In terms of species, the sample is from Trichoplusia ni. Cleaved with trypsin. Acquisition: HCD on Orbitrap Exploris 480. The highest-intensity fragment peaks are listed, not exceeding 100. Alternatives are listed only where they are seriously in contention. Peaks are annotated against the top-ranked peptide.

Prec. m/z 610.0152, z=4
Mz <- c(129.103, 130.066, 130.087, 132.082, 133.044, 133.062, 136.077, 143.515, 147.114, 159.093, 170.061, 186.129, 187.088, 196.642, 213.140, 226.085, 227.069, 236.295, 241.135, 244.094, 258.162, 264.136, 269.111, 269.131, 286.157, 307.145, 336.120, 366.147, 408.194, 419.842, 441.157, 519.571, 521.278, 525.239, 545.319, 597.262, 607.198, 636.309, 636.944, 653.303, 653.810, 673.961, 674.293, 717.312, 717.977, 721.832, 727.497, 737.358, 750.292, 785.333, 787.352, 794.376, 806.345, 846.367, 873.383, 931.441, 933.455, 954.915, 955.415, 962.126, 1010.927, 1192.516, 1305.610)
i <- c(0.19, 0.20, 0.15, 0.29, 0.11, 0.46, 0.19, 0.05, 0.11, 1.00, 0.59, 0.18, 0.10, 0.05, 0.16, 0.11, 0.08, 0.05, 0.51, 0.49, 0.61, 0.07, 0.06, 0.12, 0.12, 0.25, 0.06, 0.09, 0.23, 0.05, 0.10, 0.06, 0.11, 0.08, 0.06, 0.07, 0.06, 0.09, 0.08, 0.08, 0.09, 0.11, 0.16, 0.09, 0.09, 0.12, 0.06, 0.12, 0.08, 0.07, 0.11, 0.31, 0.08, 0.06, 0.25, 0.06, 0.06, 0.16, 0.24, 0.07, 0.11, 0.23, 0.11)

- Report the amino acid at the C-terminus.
  The residue is lysine (K).

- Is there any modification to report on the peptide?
  Yes. Present: carbamidomethylation on C12 and carbamidomethylation on C19.

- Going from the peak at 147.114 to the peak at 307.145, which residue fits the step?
  The separation is 160.031, consistent with cysteine (C) with carbamidomethylation at residue mass 160.031.

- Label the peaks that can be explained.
  147.114 is y1, 307.145 is y2, 408.194 is y3, 521.278 is y4, 636.309 is y5, 737.358 is y6, 794.376 is y7, 931.441 is y8, 1192.516 is y10, 1305.610 is y11, 653.303 is y11^2, 721.832 is y12^2, 787.352 is y13^2, 525.239 is y13^3, 873.383 is y15^2, 954.915 is y16^2, 636.944 is y16^3, 717.977 is y18^3, 286.157 is b2, 129.103 is y1-H2O, 130.087 is y1-NH3, 674.293 is b5-H2O, 258.162 is a2, 244.094 is int. DQ, 336.120 is int. YGD, 441.157 is int. GDMH, 133.044 is C(cam) immonium, 136.077 is Y immonium, 159.093 is W immonium, 653.810 is y11^2 isotope, 955.415 is y16^2 isotope

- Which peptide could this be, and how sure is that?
  WVDQYGDMHITC[Carbamidomethyl]HGTDITC[Carbamidomethyl]K
Confidence in the match: 0.99
Other possibilities: none found

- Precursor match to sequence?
  We calculate m/z 610.0147, so the error is +0.8 ppm.

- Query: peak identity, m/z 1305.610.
  Identity of m/z 1305.610: y11 - the last 11 residues (ITCHGTDITCK), charge 1+.